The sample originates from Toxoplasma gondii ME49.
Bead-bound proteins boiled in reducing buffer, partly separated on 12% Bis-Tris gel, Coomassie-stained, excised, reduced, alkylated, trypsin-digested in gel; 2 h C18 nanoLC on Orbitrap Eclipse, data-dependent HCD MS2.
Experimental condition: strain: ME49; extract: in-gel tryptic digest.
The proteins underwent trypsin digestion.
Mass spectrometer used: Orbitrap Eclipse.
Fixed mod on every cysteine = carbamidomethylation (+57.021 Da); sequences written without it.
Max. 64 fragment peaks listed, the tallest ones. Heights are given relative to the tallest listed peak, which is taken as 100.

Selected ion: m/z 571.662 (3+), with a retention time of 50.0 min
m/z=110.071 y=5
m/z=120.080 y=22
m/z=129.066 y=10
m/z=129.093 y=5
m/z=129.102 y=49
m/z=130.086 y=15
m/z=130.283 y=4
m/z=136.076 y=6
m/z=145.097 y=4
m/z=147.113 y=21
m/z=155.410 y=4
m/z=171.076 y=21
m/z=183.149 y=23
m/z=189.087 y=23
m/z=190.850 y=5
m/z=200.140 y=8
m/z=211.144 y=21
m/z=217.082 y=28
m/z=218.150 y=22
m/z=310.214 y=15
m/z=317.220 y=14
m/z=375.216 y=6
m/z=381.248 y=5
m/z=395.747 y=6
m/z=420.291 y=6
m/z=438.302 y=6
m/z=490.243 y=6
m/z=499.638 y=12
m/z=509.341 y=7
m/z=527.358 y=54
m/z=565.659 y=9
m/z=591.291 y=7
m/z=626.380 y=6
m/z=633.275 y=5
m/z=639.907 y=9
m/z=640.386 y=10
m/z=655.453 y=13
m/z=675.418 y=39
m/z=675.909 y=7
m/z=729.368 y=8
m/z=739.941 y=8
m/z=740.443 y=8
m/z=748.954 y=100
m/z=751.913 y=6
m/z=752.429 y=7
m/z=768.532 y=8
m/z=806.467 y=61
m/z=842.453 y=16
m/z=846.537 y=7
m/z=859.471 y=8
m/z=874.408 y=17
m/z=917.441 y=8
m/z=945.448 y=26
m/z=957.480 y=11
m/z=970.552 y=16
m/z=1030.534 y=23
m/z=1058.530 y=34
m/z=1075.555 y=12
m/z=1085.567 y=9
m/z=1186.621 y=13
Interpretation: TDFARPGEALKPIVAK
Reliability: almost certain, 99%
PTMs: none; Molecular formula: C78H129N21O22; Theoretical neutral mass: 1711.9621 Da; Matched intensity: 77%; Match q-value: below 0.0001; From protein: Cwf21 protein (TGME49_282140, S8F6P8); Neutral mass: 1711.964 Da
Peak labels: 120.080 (imm F) | 129.102 (y1-H2O) | 130.086 (y1-NH3) | 147.113 (y1) | 183.149 (internal PI-CO) | 189.087 (a2) | 200.140 (y2-H2O) | 211.144 (internal PI) | 217.082 (b2) | 218.150 (y2) | 310.214 (internal PIV) | 317.220 (y3) | 375.216 (internal FAR) | 381.248 (internal PIVA) | 420.291 (y8++) | 490.243 (internal DFAR) | 499.638 (y14+++) | 527.358 (y5) | 565.659 (p-H2O+++) | 591.291 (b5) | 639.907 (y12++) | 655.453 (y6) | 675.418 (y13++) | 739.941 (y14-H2O++) | 740.443 (y14-NH3++) | 748.954 (y14++) | 768.532 (y7) | 806.467 (y15++) | 874.408 (b8) | 945.448 (b9) | 1030.534 (a10) | 1058.530 (b10) | 1186.621 (b11)